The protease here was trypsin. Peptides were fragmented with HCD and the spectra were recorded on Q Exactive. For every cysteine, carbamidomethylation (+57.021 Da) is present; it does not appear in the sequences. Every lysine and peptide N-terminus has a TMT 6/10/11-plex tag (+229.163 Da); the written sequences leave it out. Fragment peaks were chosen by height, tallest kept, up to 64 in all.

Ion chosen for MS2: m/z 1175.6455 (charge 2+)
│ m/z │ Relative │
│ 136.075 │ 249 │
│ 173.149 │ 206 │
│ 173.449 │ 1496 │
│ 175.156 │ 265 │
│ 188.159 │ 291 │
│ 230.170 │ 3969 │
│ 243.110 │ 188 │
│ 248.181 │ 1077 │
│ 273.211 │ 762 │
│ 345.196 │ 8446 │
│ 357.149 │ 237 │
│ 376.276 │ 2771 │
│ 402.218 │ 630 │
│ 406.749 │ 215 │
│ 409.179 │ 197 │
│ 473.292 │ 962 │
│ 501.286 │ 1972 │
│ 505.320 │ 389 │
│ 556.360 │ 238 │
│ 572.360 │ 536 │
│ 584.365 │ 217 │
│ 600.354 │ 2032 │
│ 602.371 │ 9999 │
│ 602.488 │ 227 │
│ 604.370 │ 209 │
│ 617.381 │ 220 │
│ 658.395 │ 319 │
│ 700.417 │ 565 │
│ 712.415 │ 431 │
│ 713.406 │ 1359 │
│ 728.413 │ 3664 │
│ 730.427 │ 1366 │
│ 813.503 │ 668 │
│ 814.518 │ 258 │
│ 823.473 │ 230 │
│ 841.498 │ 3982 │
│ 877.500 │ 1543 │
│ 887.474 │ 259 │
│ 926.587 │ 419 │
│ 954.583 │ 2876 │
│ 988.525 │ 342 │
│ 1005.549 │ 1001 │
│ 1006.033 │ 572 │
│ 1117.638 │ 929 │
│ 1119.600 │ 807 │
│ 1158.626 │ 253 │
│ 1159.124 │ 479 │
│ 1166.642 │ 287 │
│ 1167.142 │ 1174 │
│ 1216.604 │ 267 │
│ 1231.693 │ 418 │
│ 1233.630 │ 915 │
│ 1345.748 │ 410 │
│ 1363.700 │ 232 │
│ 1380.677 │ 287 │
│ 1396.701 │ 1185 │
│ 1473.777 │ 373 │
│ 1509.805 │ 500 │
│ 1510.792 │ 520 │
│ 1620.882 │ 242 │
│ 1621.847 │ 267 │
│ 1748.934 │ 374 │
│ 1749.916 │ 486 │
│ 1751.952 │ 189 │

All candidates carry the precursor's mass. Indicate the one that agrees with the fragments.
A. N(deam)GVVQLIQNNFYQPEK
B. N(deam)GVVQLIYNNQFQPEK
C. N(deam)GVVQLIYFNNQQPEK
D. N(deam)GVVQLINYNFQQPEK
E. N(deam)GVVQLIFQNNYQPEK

Option: B; peptide: N(deam)GVVQLIYNNQFQPEK.

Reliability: 0.99
Interpreted peaks: 136.08 = imm Y, 230.17 = tag ion, 243.11 = internal NQ, 345.20 = b1, 357.15 = internal NNQ, 376.28 = y1, 402.22 = b2, 473.29 = a3, 501.29 = b3, 505.32 = y2, 572.36 = a4, 584.37 = y3-H2O, 600.35 = b4, 602.37 = y3, 700.42 = a5, 712.42 = y4-H2O, 713.41 = y4-NH3, 728.41 = b5, 730.43 = y4, 813.50 = a6, 823.47 = b6-H2O, 841.50 = b6, 877.50 = y5, 926.59 = a7, 954.58 = b7, 988.53 = y6-NH3, 1005.55 = y6, 1117.64 = b8, 1119.60 = y7, 1166.64 = p-H2O 2+, 1167.14 = p-NH3 2+, 1216.60 = y8-NH3, 1231.69 = b9, 1233.63 = y8, 1345.75 = b10, 1396.70 = y9, 1473.78 = b11, 1509.81 = y10, 1620.88 = b12, 1748.93 = b13